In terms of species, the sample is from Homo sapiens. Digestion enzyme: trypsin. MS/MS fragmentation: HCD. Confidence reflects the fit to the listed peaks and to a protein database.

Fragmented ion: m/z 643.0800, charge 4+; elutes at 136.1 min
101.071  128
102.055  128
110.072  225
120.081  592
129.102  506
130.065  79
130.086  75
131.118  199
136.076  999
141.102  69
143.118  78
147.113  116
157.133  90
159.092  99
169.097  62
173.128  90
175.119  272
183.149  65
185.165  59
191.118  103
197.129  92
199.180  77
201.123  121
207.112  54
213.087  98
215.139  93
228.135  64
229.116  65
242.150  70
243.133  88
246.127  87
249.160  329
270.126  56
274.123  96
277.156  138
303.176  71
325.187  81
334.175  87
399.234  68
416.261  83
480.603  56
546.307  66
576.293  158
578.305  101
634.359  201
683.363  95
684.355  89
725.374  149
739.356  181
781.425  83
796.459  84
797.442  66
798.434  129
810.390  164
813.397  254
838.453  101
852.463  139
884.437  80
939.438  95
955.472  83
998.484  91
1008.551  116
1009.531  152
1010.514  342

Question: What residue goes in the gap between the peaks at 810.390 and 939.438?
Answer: The spacing comes out at 129.048. That corresponds to glutamate (E), residue mass 129.043.

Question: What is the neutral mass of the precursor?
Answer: Computed: 2568.291 Da. Method: (m/z − 1.00728) × 4.

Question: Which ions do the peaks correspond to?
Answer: 175.12 [y1 +R], 303.18 [y2 +Q], 416.26 [y3 +I], 576.29 [y4 +C[Carbamidomethyl]], 739.36 [y5 +Y], 810.39 [y6 +A], 939.44 [y7 +E], 399.23 [b3 +RLE], 546.31 [b4 +F], 683.36 [b5 +H], 796.46 [b6 +I], 191.12 [b3-18^2], 101.07 [immonium Q], 102.06 [immonium E], 110.07 [immonium H], 120.08 [immonium F], 136.08 [immonium Y]

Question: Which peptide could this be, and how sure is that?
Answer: RLEFHISKVDELYEAYC[Carbamidomethyl]IQR (confident)

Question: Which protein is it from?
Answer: Rho family-interacting cell polarization regulator 2 (RIPOR2, Q9Y4F9), residues 131 to 150.

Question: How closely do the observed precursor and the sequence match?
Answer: Error in ppm: +4.4 (calculated m/z 643.0771).

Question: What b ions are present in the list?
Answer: b3, b4, b5 and b6.

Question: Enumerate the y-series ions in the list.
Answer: y1, y2, y3, y4, y5, y6 and y7.